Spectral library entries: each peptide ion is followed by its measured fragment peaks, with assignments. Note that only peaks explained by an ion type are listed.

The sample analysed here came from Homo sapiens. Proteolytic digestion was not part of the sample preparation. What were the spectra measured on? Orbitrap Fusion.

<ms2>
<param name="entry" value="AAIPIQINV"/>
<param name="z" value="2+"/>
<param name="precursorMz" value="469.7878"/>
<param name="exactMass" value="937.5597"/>
<x>84.0444 86.0962 87.0553 101.0708 118.0863 143.0816 183.1495 211.1445 214.1552 215.1030 228.1348 232.1295 242.1504 256.1659 282.1815 324.2287 339.2032 345.2135 353.2188 356.1940 438.3082 452.2874 455.2610 466.3031 473.2728 566.3308 586.3562 594.3619 666.3839 683.4091 707.4454 796.4918 821.4862</x>
<relInt>4 100 5 9 10 9 20 21 4 5 5 12 6 22 2 2 45 5 6 2 2 15 2 6 7 7 2 14 10 87 14 7 7</relInt>
<assignment>"imm(Q-NH3)" "imm(L/I)" "imm(N)" "imm(Q)" "y1" "b2" "int(IP-CO)" "int(IP)" "int(IQ-CO)" "y2-NH3" "int(IN)" "y2" "int(IQ)" "b3" "int(AIP)" "int(IPI)" "int(PIQ)" "y3" "b4" "int(QIN)" "a5" "int(IPIQ)" "y4-H2O" "b5" "y4" "int(PIQIN)" "y5" "b6" "y6-NH3" "y6" "b7" "y7" "b8"</assignment>
</ms2>
How sure: firm

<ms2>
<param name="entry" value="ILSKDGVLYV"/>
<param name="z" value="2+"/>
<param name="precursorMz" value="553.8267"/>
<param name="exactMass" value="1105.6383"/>
<x>84.0811 86.0970 118.0868 136.0766 199.1823 227.1772 272.1261 281.1520 385.2115 713.4261 826.5100 880.4845 961.5799 989.5732 993.5641 1106.6501</x>
<relInt>7 19 2 19 6 5 2 6 1 6 15 17 2 12 4 100</relInt>
<assignment>"imm(K-NH3)" "imm(L/I)" "y1" "imm(Y)" "a2" "b2" "int(DGV)" "y2" "int(DGVL)" "b7" "b8" "y8" "a9" "b9" "y9" "precursor"</assignment>
</ms2>
How sure: firm

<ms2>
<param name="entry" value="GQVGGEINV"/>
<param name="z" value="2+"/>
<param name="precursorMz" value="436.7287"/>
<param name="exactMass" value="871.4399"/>
<x>84.0443 86.0962 87.0552 101.0707 102.0547 115.0501 118.0862 169.0609 186.0874 187.0717 214.1193 215.1028 228.1346 232.1298 244.0930 285.1568 342.1786 343.1626 345.2143 357.1784 456.2468 510.2326 511.2177 528.2439 571.2756 588.3013 613.3311 624.3016 641.3291 687.3705 738.3470 755.3712</x>
<relInt>11 100 17 5 8 9 33 30 80 7 7 13 11 27 21 24 6 9 6 9 5 8 6 29 11 12 7 6 23 26 9 27</relInt>
<assignment>"imm(E-H2O)" "imm(L/I)" "imm(N)" "imm(Q)" "imm(E)" "int(GG)" "y1" "b2-NH3" "b2" "int(GE)" "y2-H2O" "y2-NH3" "int(QV)" "y2" "int(GGE)" "b3" "b4" "int(VGGE)" "y3" "int(EIN)" "y4-H2O" "b6-H2O" "b6-NH3" "b6" "y6-NH3" "y6" "a7" "b7-NH3" "b7" "y7" "b8-NH3" "b8"</assignment>
</ms2>
How sure: firm